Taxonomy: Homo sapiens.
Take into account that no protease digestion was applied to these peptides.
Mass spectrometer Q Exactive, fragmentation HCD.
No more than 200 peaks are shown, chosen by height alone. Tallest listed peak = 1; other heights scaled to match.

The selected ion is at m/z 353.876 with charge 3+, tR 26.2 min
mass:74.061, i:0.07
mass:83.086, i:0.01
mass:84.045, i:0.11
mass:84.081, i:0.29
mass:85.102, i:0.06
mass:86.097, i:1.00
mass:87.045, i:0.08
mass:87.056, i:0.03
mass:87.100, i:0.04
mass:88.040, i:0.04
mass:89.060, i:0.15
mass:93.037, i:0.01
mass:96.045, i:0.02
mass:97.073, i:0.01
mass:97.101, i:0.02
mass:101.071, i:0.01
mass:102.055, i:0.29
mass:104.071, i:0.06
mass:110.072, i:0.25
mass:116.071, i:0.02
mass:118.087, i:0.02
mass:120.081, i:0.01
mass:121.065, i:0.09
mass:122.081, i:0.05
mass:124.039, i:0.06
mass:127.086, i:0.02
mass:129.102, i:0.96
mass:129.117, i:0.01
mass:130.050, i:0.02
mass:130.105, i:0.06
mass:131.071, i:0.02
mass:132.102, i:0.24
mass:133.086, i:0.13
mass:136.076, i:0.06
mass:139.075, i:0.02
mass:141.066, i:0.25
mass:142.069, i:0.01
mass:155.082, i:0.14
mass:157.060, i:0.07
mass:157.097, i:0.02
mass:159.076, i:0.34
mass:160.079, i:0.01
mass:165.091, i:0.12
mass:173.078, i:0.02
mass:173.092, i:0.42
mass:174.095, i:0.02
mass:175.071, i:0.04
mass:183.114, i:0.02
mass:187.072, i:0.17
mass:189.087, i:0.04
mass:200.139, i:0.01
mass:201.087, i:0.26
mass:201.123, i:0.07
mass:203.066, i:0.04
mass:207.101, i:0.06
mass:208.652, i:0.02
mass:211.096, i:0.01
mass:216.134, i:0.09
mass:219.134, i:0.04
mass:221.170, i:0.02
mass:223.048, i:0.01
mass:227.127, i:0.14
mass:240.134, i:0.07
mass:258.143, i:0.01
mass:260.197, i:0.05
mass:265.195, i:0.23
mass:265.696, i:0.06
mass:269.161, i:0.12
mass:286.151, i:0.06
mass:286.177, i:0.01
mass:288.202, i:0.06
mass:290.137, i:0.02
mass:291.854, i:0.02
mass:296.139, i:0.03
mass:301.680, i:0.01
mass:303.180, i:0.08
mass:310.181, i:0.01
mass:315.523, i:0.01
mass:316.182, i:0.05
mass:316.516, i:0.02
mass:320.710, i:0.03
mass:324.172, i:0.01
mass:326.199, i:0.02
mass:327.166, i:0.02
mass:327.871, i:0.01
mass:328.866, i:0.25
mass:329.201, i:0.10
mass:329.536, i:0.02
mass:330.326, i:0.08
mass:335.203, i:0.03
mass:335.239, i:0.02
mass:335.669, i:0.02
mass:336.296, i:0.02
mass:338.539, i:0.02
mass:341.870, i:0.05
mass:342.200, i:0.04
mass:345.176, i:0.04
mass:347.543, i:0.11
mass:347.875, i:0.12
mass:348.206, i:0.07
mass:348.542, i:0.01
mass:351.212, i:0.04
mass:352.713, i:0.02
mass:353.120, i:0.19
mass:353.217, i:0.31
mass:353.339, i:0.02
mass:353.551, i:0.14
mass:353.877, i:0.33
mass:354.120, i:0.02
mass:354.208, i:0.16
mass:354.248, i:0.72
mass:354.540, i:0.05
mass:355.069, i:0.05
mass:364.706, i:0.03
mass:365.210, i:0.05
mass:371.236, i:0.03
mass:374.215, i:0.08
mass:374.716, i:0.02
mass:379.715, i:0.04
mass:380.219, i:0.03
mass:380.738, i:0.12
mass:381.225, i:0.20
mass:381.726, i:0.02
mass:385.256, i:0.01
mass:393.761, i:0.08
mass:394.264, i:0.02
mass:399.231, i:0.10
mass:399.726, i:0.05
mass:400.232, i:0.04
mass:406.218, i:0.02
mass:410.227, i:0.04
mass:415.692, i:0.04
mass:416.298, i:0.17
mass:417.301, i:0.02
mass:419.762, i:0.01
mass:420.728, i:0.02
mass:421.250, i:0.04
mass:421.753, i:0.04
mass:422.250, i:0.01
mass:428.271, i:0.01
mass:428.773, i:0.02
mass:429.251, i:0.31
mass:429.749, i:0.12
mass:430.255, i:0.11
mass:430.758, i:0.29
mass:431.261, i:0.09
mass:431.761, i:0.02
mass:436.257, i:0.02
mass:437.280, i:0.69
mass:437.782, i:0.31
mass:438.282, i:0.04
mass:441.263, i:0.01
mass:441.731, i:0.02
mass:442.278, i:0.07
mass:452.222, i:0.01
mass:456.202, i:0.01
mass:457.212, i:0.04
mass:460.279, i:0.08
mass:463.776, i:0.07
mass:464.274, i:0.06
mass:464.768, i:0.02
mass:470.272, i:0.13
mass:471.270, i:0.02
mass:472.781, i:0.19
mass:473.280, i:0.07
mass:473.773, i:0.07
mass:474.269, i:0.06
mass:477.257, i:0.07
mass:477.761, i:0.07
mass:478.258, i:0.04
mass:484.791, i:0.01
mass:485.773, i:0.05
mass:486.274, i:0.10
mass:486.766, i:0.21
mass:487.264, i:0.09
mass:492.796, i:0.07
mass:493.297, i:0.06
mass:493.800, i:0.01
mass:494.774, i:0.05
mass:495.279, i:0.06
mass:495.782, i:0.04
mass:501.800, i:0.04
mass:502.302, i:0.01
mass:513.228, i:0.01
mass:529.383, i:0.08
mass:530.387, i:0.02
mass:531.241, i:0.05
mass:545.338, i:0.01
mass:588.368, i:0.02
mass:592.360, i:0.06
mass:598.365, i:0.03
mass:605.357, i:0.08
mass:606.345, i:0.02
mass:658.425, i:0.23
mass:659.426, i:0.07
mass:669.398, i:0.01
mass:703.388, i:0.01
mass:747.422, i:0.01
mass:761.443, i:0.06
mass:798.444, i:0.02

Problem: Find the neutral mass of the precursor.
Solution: The calculation (m/z − 1.00728) × 3 returns 1058.606 Da.

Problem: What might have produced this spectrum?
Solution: GESKELKRL
Certainty: almost certain

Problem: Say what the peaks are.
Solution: 132.102 is y1, 288.202 is y2, 416.298 is y3, 208.652 is y3²⁺, 529.383 is y4, 265.195 is y4²⁺, 658.425 is y5, 393.761 is y6²⁺, 437.280 is y7²⁺, 291.854 is y7³⁺, 501.800 is y8²⁺, 187.072 is b2, 531.241 is b5, 464.768 is b8²⁺, 200.139 is y3-NH3²⁺, 320.710 is y5-H2O²⁺, 428.271 is y7-H2O²⁺, 492.796 is y8-H2O²⁺, 513.228 is b5-H2O, 159.076 is a2, 347.875 is prec-H2O³⁺, 348.206 is prec-NH3³⁺, 353.877 is prec³⁺, 327.166 is internal ESK-H2O, 345.176 is internal ESK, 84.045 is E-H2O immonium, 84.081 is K-NH3 immonium, 86.097 is L/I immonium, 102.055 is E immonium, 87.100 is L/I immonium isotope, 160.079 is a2 isotope, 265.696 is y4²⁺ isotope, 348.542 is prec-NH3³⁺ isotope, 354.208 is prec³⁺ isotope, 354.540 is prec³⁺ 2nd isotope, 394.264 is y6²⁺ isotope, 417.301 is y3 isotope, 437.782 is y7²⁺ isotope, 438.282 is y7²⁺ 2nd isotope, 493.297 is y8-H2O²⁺ isotope, 493.800 is y8-H2O²⁺ 2nd isotope, 502.302 is y8²⁺ isotope, 530.387 is y4 isotope, 659.426 is y5 isotope